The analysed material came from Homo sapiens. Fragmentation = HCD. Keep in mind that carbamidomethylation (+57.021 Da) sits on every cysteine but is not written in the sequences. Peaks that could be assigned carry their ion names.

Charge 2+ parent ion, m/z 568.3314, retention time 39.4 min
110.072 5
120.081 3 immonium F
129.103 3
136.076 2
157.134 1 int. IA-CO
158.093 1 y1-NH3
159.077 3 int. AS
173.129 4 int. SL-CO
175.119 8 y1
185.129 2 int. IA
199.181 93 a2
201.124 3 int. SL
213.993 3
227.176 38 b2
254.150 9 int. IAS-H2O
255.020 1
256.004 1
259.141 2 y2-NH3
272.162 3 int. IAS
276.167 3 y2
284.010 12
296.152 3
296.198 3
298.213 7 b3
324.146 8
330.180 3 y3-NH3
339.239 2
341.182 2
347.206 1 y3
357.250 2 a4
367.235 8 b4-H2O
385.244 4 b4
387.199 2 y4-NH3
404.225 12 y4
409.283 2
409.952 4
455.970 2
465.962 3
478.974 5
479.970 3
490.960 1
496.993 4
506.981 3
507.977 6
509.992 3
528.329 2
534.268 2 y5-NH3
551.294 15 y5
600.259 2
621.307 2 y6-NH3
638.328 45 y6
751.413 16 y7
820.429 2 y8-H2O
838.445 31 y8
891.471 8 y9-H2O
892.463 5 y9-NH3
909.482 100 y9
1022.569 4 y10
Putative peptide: IIASLSFGATR (prob. 0.99)
Modified residues: none; Formula: C51H86N14O15; Precursor mass error: +7.5 ppm; Bond coverage: 10 of 10; Taxon: Homo sapiens; Observed mass: 1134.648 Da